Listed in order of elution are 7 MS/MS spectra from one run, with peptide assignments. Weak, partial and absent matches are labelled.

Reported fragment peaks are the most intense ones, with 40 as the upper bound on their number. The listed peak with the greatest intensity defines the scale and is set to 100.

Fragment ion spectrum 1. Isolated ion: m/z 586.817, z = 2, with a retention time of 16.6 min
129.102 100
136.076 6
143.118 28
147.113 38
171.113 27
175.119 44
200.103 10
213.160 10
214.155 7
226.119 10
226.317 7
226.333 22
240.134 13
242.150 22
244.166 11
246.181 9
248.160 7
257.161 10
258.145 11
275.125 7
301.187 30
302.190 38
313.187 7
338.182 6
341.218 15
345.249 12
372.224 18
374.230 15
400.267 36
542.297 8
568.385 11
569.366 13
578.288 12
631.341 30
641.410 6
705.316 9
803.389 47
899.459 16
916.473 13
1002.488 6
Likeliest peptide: KQGLDPASQTK
Probability: 85%
Also possible: -
Modified residues: none | Chemical formula: C49H85N15O18 | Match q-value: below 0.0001 | Order not fixed by the main ion series: K1-Q2, G3-D5, P6-Q9
Peak assignments:
* 147.113 = y1
* 248.160 = y2
* 631.341 = y6
* 916.473 = y9
* 257.161 = b2
* 542.297 = b5
* 129.102 = y1-H2O
* 240.134 = b2-NH3

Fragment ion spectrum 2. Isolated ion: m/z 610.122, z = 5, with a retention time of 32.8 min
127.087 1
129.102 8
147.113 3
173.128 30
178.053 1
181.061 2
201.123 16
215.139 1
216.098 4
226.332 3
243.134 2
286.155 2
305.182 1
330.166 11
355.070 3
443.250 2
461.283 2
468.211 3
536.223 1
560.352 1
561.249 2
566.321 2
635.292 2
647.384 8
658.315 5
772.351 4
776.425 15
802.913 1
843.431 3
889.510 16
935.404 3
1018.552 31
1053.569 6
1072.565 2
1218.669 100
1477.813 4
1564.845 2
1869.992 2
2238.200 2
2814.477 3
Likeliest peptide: SQQQLHSPALSPAHSPAKQPLGKPEQER
Probability: 90%
Also possible: -
Modified residues: none | Chemical formula: C131H212N42O42 | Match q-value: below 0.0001 | Order not fixed by the main ion series: S1-Q2, Q3-S7, P8-S11, P12-H14, P16-Q19, P20-L21, G22-K23, P24-R28
Peak assignments:
* 658.315 = y5
* 843.431 = y7
* 1053.569 = y9
* 1477.813 = y13
* 1564.845 = y14
* 1869.992 = y17
* 2238.200 = y21
* 216.098 = b2
* 2814.477 = y26-NH3

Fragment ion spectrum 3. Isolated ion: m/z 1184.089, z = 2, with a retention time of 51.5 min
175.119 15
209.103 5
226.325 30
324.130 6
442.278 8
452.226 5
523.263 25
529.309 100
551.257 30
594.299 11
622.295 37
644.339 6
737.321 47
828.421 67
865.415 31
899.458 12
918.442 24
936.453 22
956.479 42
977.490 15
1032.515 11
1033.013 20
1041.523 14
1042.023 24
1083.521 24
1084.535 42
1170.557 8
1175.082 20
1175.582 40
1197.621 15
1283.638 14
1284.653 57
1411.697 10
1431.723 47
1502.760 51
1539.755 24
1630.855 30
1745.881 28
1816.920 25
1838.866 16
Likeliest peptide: LGDQHADKAFSIQGAPSDSGPLR
Probability: 99%
Also possible: -
Modified residues: none | Chemical formula: C101H159N31O35 | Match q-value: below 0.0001 | Order not fixed by the main ion series: L1-D3, P16-S17, G20-L22
Peak assignments:
* 175.119 = y1
* 442.278 = y4
* 529.309 = y5
* 644.339 = y6
* 828.421 = y8
* 899.458 = y9
* 956.479 = y10
* 1084.535 = y11
* 1197.621 = y12
* 1284.653 = y13
* 1431.723 = y14
* 1502.760 = y15
* 1630.855 = y16
* 1745.881 = y17
* 1816.920 = y18
* 977.490 = y19^2+
* 1041.523 = y20^2+
* 551.257 = b5
* 622.295 = b6
* 737.321 = b7
* 865.415 = b8
* 936.453 = b9
* 1083.521 = b10
* 1170.557 = b11
* 1283.638 = b12
* 1411.697 = b13
* 1539.755 = b15
* 1838.866 = b18
* 1032.515 = y20-H2O^2+
* 1033.013 = y20-NH3^2+
* 918.442 = b9-H2O
* 523.263 = a5
* 594.299 = a6
* 1175.082 = p-H2O^2+
* 1175.582 = p-NH3^2+
* 209.103 = int. HA
* 324.130 = int. HAD
* 452.226 = int. HADK
* 1042.023 = y20^2+ iso1

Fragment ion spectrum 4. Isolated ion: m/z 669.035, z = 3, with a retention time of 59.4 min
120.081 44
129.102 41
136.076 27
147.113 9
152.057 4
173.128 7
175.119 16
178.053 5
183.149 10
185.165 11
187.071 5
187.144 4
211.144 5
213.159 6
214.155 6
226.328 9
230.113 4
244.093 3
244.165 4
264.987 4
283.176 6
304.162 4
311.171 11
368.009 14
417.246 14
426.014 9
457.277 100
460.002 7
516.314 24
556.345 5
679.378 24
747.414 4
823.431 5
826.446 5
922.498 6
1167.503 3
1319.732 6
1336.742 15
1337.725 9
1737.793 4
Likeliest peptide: KLEDVKLQAFSHSFSIR
Probability: 60%
Also possible: -
Peak assignments:
* 175.119 = y1
* 120.081 = F immonium

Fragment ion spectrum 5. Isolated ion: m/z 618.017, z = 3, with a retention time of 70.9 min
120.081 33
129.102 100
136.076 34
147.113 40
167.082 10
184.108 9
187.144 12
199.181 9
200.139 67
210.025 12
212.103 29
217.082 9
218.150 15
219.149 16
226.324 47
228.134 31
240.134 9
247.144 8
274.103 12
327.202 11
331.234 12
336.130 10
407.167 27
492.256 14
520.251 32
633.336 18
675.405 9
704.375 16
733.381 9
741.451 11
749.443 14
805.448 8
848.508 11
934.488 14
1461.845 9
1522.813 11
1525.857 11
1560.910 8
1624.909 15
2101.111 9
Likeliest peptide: NLVNKEVLHM(ox)LVDLAK
Probability: 90%
Also possible: -
Modified residues: oxidation on M10 | Chemical formula: C82H142N22O24S | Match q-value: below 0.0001 | Order not fixed by the main ion series: N1-L2, N4-H9, M10-D13
Peak assignments:
* 147.113 = y1
* 218.150 = y2
* 331.234 = y3
* 805.448 = y7
* 1624.909 = y14
* 228.134 = b2
* 327.202 = b3
* 129.102 = y1-H2O
* 741.451 = y7-CH4SO
* 1461.845 = y13-CH4SO
* 1560.910 = y14-CH4SO
* 200.139 = a2

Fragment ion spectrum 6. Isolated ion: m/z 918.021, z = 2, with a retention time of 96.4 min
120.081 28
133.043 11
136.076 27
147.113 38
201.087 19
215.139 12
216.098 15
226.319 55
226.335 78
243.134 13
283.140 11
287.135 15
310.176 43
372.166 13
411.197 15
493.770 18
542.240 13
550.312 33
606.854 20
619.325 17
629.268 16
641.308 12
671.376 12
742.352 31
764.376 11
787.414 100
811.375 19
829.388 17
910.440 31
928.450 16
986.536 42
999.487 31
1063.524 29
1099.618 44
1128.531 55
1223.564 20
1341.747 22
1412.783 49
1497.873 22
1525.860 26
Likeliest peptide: ITRLEMLEIIEAIYK
Probability: 99%
Also possible: -
Modified residues: none | Chemical formula: C84H143N19O24S | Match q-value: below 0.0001 | Order not fixed by the main ion series: I1-T2, R3-E8
Peak assignments:
* 147.113 = y1
* 310.176 = y2
* 215.139 = b2
* 986.536 = b8
* 493.770 = b8^2+
* 1099.618 = b9
* 550.312 = b9^2+
* 606.854 = b10^2+
* 1341.747 = b11
* 671.376 = b11^2+
* 1412.783 = b12
* 1525.860 = b13
* 1497.873 = a13
* 136.076 = Y immonium
Likely interfering peptide: AYHEQLSVAEITNAC(cam)FEPANQMVK, charge 3, m/z 917.43; its peaks: b3 372.166, y5 619.325, b5 629.268, b6 742.352, y7 787.414, b7 829.388, b8 928.450, b9 999.487, y9 1063.524, b10 1128.531

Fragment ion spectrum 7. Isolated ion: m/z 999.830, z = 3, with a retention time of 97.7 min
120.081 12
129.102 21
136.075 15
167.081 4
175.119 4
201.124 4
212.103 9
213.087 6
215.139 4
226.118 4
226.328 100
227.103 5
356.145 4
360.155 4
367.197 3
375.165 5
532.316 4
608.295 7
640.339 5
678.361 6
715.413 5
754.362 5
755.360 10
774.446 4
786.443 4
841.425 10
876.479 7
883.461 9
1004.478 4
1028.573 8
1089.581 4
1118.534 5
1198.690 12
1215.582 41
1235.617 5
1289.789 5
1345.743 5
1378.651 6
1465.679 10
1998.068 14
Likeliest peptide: GVKVDYLTPDFPSLSYPNYYTLMTGR
Probability: 90%
Also possible: -
Modified residues: none | Chemical formula: C139H205N31O41S | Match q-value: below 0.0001 | Order not fixed by the main ion series: G1-T8, P9-L14, T21-G25
Peak assignments:
* 175.119 = y1
* 678.361 = y6
* 841.425 = y7
* 1004.478 = y8
* 1118.534 = y9
* 1215.582 = y10
* 608.295 = y10^2+
* 1378.651 = y11
* 1465.679 = y12
* 876.479 = b8
* 129.102 = a2
* 360.155 = int. PDF
* 375.165 = int. YPN
* 120.081 = F immonium
* 136.075 = Y immonium

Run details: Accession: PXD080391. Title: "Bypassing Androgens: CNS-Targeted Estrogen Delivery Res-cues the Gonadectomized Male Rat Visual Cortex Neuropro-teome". The sample material stems from Rattus norvegicus. Recorded for this sample: strain: Brown Norway; material: visual cortex; treatment: orchiectomy. Peptides were produced with trypsin as the protease. Spectrometer: Orbitrap Exploris 480.